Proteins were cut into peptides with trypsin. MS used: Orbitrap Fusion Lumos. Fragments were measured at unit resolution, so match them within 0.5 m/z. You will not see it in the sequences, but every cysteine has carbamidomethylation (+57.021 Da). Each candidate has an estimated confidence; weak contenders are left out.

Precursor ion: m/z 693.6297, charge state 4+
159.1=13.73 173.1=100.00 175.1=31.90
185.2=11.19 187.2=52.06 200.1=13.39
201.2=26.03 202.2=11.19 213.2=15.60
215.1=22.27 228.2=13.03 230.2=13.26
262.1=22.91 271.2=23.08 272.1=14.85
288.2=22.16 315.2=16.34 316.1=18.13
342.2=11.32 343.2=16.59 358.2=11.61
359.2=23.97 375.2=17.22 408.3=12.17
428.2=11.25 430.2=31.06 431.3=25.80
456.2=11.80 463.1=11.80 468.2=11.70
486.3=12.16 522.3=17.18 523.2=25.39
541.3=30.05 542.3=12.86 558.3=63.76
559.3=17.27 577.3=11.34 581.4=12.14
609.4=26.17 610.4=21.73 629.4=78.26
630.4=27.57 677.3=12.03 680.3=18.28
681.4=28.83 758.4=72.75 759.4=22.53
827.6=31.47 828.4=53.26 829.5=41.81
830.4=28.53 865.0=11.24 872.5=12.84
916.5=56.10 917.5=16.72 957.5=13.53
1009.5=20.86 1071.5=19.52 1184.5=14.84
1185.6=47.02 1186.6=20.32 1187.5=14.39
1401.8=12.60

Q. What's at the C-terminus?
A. R, that is, arginine.

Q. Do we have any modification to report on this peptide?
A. No.

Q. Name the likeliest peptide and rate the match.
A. TLTGLLAKDEMKVPSSALSAEAQAALR
How sure: 0.99

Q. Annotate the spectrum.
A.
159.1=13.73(unassigned) 173.1=100.00(unassigned) 175.1=31.90(y1)
185.2=11.19(unassigned) 187.2=52.06(a2) 200.1=13.39(unassigned)
201.2=26.03(unassigned) 202.2=11.19(unassigned) 213.2=15.60(unassigned)
215.1=22.27(b2) 228.2=13.03(unassigned) 230.2=13.26(unassigned)
262.1=22.91(unassigned) 271.2=23.08(y2-NH3) 272.1=14.85(unassigned)
288.2=22.16(y2) 315.2=16.34(y6 2+) 316.1=18.13(b3)
342.2=11.32(unassigned) 343.2=16.59(unassigned) 358.2=11.61(unassigned)
359.2=23.97(y3) 375.2=17.22(unassigned) 408.3=12.17(unassigned)
428.2=11.25(unassigned) 430.2=31.06(y4) 431.3=25.80(unassigned)
456.2=11.80(unassigned) 463.1=11.80(unassigned) 468.2=11.70(unassigned)
486.3=12.16(b5) 522.3=17.18(b10 2+) 523.2=25.39(unassigned)
541.3=30.05(y5-NH3) 542.3=12.86(y5-NH3 isotope) 558.3=63.76(y5)
559.3=17.27(y5 isotope) 577.3=11.34(unassigned) 581.4=12.14(b6-H2O)
609.4=26.17(unassigned) 610.4=21.73(unassigned) 629.4=78.26(y6)
630.4=27.57(y6 isotope) 677.3=12.03(y14-H2O 2+) 680.3=18.28(unassigned)
681.4=28.83(unassigned) 758.4=72.75(y7) 759.4=22.53(y7 isotope)
827.6=31.47(b16-H2O 2+) 828.4=53.26(unassigned) 829.5=41.81(unassigned)
830.4=28.53(unassigned) 865.0=11.24(unassigned) 872.5=12.84(unassigned)
916.5=56.10(y9) 917.5=16.72(y9 isotope) 957.5=13.53(unassigned)
1009.5=20.86(unassigned) 1071.5=19.52(unassigned) 1184.5=14.84(unassigned)
1185.6=47.02(unassigned) 1186.6=20.32(unassigned) 1187.5=14.39(unassigned)
1401.8=12.60(unassigned)